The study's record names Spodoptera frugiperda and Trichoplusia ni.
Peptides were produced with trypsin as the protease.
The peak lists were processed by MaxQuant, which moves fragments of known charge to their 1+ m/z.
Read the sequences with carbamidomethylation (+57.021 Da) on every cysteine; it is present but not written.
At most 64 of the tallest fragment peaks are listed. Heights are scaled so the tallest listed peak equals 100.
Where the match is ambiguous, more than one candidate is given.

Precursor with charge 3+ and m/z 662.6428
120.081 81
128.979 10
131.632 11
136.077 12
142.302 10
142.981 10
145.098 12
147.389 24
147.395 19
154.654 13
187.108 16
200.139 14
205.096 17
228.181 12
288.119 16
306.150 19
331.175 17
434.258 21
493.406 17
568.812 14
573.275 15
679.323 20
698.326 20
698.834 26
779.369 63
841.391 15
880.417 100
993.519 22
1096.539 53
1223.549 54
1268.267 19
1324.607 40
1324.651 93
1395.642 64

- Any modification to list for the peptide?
  The answer is no.

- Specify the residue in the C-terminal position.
  Lysine (K)

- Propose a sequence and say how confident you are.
  FGTADVATDDLTTEDMRK 0.99

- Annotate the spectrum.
  120.081 immonium F, 205.096 b2, 288.119 int TAD, 306.150 b3, 434.258 y3, 573.275 b6-H2O, 698.326 y12^2, 779.369 y6, 880.417 y7, 993.519 y8, 1223.549 y10, 1324.607 y11, 1395.642 y12